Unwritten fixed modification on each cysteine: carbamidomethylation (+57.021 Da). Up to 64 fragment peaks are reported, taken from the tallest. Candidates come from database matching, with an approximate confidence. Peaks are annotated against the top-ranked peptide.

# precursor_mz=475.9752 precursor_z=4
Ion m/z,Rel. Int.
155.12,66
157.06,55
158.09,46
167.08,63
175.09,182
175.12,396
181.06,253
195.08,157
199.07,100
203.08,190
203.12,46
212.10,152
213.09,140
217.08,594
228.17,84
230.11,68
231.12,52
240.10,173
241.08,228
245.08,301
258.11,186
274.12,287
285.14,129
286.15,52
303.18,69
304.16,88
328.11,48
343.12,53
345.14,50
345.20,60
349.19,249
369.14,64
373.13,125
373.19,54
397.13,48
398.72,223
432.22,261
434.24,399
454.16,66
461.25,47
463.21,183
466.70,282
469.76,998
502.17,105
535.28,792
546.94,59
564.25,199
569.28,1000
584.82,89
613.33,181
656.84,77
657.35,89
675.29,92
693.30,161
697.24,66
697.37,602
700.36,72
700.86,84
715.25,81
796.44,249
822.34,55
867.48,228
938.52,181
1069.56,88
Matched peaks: 158.09: y1-17 | 175.09: int MA-28 | 175.12: y1 | 203.08: int MA | 217.08: a2 | 228.17: int VK | 230.11: int EQ-28 | 240.10: int EQ-18 | 245.08: b2 | 258.11: int EQ | 274.12: int MAA | 285.14: y4^2 | 286.15: y2-18 | 304.16: y2 | 345.14: a3 | 349.19: y5^2 | 373.13: b3 | 373.19: int VMAA | 398.72: y6^2 | 432.22: y3 | 434.24: y7^2 | 461.25: y8-17^2 | 469.76: y8^2 | 502.17: b4 | 535.28: y9^2 | 569.28: y4 | 584.82: y10^2 | 613.33: y11^2 | 656.84: y12^2 | 657.35: y12^2+i | 697.37: y5 | 700.36: y13^2 | 700.86: y13^2+i | 715.25: b7-18 | 796.44: y6 | 867.48: y7 | 938.52: y8 | 1069.56: y9
Rank 1: DEQESSGVMAAVKHQER
Posterior probability: 99%
Mods: none; Molecular formula: C76H125N25O30S; Calculated monoisotopic mass: 1899.8745 Da; Share of listed intensity explained: 76%; Bonds covered: 15 of 16; Protein: Myosin heavy chain V (MyoV, Q9U487); Protein positions: 1451-1467; Order not fixed by the main ion series: D1-E2

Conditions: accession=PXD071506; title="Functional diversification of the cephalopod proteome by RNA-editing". Organisms in this study: Homo sapiens and Doryteuthis pealeii. The study examines how extensive ADAR-mediated RNA editing (protein recoding) in the squid Doryteuthis pealeii reshapes the proteome, covering protein abundance, stability, subcellular localization, post-translational modifications and enzyme activity. It uses multi-protease abundance proteomics, phosphoproteomics and solvent-shift assays, with follow-up functional work on edited variants of the E3 ligase MARCHF5. Proteolysis was carried out with trypsin. Instrument = Orbitrap Exploris 480; fragmentation = HCD.